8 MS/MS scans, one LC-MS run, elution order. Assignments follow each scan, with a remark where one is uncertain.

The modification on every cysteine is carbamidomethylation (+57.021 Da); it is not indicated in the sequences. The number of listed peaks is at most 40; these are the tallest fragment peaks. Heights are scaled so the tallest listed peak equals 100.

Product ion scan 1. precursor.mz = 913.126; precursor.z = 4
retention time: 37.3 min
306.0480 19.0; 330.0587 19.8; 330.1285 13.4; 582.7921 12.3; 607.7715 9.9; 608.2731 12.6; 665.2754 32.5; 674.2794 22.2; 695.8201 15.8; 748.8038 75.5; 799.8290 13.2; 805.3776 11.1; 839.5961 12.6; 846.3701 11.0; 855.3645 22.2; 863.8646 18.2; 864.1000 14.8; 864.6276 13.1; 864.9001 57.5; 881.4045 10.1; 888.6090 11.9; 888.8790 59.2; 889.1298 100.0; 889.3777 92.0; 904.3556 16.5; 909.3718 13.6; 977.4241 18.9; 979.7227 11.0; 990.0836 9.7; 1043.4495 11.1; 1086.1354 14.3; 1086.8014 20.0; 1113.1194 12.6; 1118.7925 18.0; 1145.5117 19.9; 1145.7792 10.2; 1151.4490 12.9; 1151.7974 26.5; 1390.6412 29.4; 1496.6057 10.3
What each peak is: no ion series assigned
Peptide: no peptide assigned
Measured neutral mass: 3648.475 Da

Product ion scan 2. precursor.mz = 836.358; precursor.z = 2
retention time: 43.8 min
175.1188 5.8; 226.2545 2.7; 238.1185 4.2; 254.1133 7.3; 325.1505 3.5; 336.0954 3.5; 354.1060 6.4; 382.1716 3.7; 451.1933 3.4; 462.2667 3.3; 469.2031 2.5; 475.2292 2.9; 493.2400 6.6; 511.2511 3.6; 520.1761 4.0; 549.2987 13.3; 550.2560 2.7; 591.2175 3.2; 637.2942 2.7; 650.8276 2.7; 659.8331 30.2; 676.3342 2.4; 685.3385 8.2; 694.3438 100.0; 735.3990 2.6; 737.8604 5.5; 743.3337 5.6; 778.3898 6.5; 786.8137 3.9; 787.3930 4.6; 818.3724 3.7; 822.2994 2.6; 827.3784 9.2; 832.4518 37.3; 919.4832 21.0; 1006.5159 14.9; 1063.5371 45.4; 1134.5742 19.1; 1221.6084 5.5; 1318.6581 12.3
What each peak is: no ion series assigned
Peptide: no reliable match
Measured neutral mass: 1670.701 Da

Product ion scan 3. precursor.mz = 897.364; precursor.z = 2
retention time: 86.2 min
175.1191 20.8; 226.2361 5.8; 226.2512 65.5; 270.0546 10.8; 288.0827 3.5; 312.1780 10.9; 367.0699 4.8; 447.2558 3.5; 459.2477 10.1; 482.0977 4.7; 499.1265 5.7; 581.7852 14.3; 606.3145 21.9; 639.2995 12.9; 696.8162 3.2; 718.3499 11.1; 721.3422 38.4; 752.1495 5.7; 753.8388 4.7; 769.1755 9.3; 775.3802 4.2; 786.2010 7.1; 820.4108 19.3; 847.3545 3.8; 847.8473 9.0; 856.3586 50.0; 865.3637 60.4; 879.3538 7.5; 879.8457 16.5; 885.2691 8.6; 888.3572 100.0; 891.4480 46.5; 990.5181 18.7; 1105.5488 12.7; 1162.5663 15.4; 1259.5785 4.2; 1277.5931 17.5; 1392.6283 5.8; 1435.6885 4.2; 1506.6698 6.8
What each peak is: no ion series assigned
Peptide: no peptide assigned
Measured neutral mass: 1792.713 Da

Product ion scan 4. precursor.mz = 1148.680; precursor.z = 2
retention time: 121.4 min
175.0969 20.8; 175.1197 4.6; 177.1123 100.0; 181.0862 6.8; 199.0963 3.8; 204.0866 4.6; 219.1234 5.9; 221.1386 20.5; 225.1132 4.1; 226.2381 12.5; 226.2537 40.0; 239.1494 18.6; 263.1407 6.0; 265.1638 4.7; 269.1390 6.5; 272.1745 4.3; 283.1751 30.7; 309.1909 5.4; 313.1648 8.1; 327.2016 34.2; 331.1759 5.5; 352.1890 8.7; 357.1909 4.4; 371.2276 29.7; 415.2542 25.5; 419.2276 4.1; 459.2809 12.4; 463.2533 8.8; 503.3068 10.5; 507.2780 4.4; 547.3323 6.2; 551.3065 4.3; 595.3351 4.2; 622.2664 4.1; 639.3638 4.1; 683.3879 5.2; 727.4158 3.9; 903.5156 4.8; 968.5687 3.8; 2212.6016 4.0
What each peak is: no ion series assigned
Peptide: unidentified
Measured neutral mass: 2295.345 Da

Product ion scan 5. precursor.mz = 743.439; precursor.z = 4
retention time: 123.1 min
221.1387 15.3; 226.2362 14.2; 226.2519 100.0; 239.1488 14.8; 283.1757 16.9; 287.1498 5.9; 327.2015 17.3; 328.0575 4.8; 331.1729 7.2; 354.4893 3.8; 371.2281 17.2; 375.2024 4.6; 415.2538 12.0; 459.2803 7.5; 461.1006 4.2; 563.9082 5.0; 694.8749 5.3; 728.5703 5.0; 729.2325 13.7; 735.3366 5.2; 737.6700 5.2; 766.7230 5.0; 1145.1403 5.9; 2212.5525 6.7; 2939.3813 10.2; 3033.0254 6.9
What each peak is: no ion series assigned
Peptide: no reliable match
Measured neutral mass: 2969.727 Da

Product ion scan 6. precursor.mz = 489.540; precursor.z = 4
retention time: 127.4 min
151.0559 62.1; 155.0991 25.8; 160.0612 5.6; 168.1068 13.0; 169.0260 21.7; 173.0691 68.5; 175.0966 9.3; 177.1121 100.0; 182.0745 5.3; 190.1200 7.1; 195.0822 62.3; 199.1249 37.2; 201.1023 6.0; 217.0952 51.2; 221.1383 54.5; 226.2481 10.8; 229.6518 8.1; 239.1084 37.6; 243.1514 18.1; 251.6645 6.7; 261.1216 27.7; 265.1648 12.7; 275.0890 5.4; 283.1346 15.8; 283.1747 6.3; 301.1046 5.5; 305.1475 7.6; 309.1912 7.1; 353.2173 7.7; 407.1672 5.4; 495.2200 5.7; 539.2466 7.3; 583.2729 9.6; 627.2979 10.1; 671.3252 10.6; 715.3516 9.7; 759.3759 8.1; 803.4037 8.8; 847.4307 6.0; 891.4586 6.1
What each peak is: no ion series assigned
Peptide: not identified
Measured neutral mass: 1954.131 Da

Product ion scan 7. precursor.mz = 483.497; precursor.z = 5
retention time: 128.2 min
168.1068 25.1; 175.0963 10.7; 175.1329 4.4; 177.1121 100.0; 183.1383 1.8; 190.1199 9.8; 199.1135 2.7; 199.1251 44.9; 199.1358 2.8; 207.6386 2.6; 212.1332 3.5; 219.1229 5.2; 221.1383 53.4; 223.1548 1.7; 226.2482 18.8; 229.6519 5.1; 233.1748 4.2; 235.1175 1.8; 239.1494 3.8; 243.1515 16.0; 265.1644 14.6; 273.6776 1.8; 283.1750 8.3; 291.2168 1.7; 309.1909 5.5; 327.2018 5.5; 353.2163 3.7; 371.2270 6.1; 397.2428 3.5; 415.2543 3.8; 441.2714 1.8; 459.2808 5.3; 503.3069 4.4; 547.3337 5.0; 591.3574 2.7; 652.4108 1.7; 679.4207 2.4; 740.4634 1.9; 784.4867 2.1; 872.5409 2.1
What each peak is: no ion series assigned
Peptide: no confident match
Measured neutral mass: 2412.449 Da

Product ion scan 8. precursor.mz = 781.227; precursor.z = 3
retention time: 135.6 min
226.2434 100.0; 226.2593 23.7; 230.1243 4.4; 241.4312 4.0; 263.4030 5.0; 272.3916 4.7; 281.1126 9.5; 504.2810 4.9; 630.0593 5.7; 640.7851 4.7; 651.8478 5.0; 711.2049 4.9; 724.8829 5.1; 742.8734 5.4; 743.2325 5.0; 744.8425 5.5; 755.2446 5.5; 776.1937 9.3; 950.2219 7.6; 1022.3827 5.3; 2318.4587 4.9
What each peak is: no ion series assigned
Peptide: unknown
Measured neutral mass: 2340.659 Da

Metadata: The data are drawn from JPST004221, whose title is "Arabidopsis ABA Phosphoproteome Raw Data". The sample under study is from Arabidopsis thaliana. Recorded for this sample: strain: Col-0; genotype: wild type; material: root; treatment: abscisic acid (ABA); dose: 50 µM; time: 0 min; extract: phosphopeptide enrichment (HAMMOC). The proteins had been digested by trypsin. Instrument and fragmentation method: Q Exactive, HCD.